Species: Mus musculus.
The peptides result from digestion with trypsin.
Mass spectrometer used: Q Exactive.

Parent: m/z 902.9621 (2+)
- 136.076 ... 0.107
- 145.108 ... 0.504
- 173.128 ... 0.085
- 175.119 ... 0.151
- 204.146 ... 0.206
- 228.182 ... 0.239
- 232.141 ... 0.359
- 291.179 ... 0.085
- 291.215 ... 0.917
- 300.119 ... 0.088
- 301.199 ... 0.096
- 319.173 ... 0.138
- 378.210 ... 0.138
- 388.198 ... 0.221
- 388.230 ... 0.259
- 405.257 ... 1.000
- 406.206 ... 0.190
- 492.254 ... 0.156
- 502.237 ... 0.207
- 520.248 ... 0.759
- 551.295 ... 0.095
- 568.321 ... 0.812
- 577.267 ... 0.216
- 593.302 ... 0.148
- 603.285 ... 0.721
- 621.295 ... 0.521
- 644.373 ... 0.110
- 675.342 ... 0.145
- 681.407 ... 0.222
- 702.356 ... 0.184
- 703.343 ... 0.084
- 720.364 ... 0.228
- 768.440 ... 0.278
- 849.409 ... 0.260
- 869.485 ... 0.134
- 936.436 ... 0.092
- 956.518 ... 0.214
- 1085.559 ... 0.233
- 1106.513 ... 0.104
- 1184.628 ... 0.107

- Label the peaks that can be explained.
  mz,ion
405.257,y2
291.215,y1
568.321,y3
520.248,b4
603.285,b5-18
621.295,b5
145.108,whole tag
232.141,b1
768.440,y5
849.409,b7
388.230,y2-17
1085.559,y8
720.364,b6
681.407,y4
388.198,b3-18
956.518,y7
502.237,b4-18
204.146,a1
406.206,b3
702.356,b6-18
492.254,a4
593.302,a5
319.173,b2
378.210,a3
869.485,y6
1184.628,y9
136.076,Imm-Y
1106.513,b10-18
551.295,y3-17
936.436,b8
291.179,a2
703.343,b6-17

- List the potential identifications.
  (+144.10)-SSSNTVESTSLYNK(+144.10) (confidence 99%)